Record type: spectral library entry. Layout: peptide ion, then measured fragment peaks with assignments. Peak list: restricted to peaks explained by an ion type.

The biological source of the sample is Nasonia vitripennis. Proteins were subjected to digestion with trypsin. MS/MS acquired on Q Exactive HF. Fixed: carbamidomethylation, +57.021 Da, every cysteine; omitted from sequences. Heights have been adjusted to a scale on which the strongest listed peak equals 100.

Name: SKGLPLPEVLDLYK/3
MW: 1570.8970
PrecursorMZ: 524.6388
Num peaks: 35
129.102 71 y1-H2O
130.086 19 y1-NH3
136.075 41 Y immonium
147.112 42 y1
183.149 19 internal-LP-CO
199.107 41 b2-NH3
201.122 11 internal-EV-CO
211.144 17 internal-LP
216.134 8 b2
227.102 66 internal-PE
229.117 10 internal-EV
242.149 35 b5(2+)
268.165 16 internal-GLP
310.175 34 y2
326.169 31 internal-PEV
328.185 12 internal-VLD
342.201 15 internal-EVL
358.241 12 a4
381.247 9 internal-GLPL
386.238 71 b4
423.260 29 y3
455.298 26 a5
457.227 9 internal-EVLD
483.291 77 b5
488.769 88 y8(2+)
554.281 32 internal-PEVLD
568.379 35 a6
596.375 80 b6
651.369 54 y5
667.360 12 internal-PEVLDL
750.438 70 y6
822.474 17 b8
861.462 15 y7-H2O
879.479 51 y7
976.533 100 y8
How sure: near certain, 99%

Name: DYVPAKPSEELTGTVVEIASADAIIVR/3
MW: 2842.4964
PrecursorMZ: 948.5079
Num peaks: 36
201.122 4 internal-TV
229.118 8 internal-VE
251.102 18 a2
274.186 14 y2
279.096 52 b2
297.191 25 internal-PAK
342.203 4 internal-VEI
378.164 30 b3
387.269 21 y3
500.353 11 y4
571.392 28 y5
610.314 4 internal-PAKPSE
665.827 8 b12(2+)
685.338 5 b13-H2O(2+)
686.421 33 y6
735.857 23 b14-H2O(2+)
744.863 9 b14(2+)
757.455 40 y7
785.391 26 b15-H2O(2+)
843.934 5 b16(2+)
844.486 100 y8
908.450 4 b17(2+)
915.523 89 y9
1028.606 41 y10
1116.520 11 b10
1139.642 6 y11-H2O
1157.649 51 y11
1229.605 14 b11
1256.717 58 y12
1330.654 7 b12
1355.786 6 y13
1387.665 3 b13
1470.708 13 b14-H2O
1488.720 7 b14
1587.789 9 b15
1686.842 4 b16
How sure: near certain, 99%